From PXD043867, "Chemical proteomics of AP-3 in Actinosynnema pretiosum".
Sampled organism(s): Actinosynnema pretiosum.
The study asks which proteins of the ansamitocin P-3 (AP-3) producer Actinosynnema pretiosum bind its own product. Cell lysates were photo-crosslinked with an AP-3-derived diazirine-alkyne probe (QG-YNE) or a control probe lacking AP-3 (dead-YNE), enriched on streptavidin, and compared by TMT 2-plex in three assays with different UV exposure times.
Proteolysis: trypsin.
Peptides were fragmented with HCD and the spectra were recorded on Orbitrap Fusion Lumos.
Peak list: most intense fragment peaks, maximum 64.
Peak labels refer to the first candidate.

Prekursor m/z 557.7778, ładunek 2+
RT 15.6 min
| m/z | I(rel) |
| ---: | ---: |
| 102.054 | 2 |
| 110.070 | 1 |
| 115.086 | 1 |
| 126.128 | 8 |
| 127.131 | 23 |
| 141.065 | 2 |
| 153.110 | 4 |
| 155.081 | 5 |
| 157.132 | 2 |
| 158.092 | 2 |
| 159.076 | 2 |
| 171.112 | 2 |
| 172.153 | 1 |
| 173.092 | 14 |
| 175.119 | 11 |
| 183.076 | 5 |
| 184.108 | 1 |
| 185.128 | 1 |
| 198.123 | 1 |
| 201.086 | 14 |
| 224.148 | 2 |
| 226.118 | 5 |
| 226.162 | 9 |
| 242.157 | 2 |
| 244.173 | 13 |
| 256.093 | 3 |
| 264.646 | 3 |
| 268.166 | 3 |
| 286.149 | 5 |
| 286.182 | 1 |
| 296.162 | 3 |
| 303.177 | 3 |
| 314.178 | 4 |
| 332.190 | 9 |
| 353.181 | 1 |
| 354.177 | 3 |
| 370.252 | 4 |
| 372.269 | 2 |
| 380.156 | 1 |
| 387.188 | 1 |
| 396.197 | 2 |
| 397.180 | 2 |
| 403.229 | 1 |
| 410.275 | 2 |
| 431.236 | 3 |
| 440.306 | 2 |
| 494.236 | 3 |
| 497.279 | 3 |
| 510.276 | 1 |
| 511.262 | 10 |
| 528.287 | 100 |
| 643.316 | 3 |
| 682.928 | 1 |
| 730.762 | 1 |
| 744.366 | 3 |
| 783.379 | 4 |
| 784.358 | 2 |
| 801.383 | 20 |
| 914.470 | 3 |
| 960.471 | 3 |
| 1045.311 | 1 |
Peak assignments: 175.119 y1 +R; 303.177 y2 +Q; 431.236 y3 +Q; 528.287 y4 +P; 643.316 y5 +D; 744.366 y6 +T; 801.383 y7 +G; 914.470 y8 +I; 201.086 b2 +EA; 158.092 y1-NH3; 286.149 y2-NH3; 510.276 y4-H2O; 511.262 y4-NH3; 783.379 y7-H2O; 784.358 y7-NH3; 183.076 b2-H2O; 296.162 b3-H2O; 353.181 b4-H2O; 102.054 a1; 173.092 a2; 141.065 internal GT-H2O; 157.132 internal AI-CO; 159.076 internal GT; 171.112 internal IG; 185.128 internal AI; 198.123 internal PQ-CO; 226.118 internal PQ; 354.177 internal PQQ; 387.188 internal IGTD
Sequence: EAIGTDPQQR
Conf.: 99%
Could also be: none
Mods: none; Monoisotopic mass: 1113.5415 Da; Error: -0.4 ppm; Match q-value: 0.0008; Organism: Actinosynnema pretiosum; Neutral mass: 1113.541 Da; Stretches of unproven order: E1-A2